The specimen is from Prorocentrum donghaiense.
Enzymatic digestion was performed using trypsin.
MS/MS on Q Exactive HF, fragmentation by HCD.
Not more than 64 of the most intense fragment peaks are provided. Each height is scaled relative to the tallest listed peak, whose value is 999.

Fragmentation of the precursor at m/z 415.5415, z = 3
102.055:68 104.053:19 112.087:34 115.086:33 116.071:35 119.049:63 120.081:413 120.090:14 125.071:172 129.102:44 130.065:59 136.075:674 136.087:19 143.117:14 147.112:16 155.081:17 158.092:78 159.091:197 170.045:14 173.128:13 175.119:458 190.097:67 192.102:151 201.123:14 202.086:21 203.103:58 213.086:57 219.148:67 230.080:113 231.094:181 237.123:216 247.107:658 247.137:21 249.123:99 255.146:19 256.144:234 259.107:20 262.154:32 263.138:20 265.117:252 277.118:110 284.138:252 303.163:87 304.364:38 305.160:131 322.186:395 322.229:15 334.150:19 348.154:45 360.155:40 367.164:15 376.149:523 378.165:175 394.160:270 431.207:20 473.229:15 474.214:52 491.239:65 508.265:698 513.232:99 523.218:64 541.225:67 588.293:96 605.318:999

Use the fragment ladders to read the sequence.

The precursor sits at m/z 415.5415 with charge 3+, so the neutral mass is 1243.603 Da.

y ions in order from the C-terminus, measured from water plus a proton (19.018):
y1 175.119: +156.101 = R
y2 322.186: +147.067 = F
y3 508.265: +186.079 = W
y4 605.318: +97.053 = P
Delta mass, final y ion to intact peptide (MH+): 639.29 = a stretch of undetermined residues

Starting from a proton (1.007), the b series reads from the N-terminus:
b2 265.117: +264.110 = a gap that may be T + Y (this step gives no order)
b3 394.160: +129.043 = E
b4 541.225: +147.065 = F

Between the cleavages of b 541.225 and y 605.318, by the precursor mass: 99.07 = V

That gives (264.110 Da)EFVPWFR; these steps do not settle the rest.

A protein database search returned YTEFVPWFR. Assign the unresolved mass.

264.110 Da is YT, whose residues add up to 264.111.
Whole peptide: calculated 1243.603 Da, measured 1243.603.

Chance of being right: 0.99
Identified fragments: 102.06 (Imm-E), 112.09 (Imm-R-NH3), 120.08 (Imm-F), 136.08 (Imm-Y), 158.09 (y1-NH3), 159.09 (Imm-W), 175.12 (y1), 237.12 (a2), 247.11 (b2-H2O), 249.12 (internal-EF-CO), 256.14 (internal-PW-CO), 259.11 (internal-EF-H2O), 265.12 (b2), 277.12 (internal-EF), 284.14 (internal-PW), 303.16 (y4²⁺), 305.16 (y2-NH3), 322.19 (y2), 360.16 (internal-TEF-H2O), 376.15 (b3-H2O), 378.17 (internal-TEF), 394.16 (b3), 431.21 (internal-PWF), 491.24 (y3-NH3), 508.27 (y3), 513.23 (a4), 523.22 (b4-H2O), 541.23 (b4), 588.29 (y4-NH3), 605.32 (y4)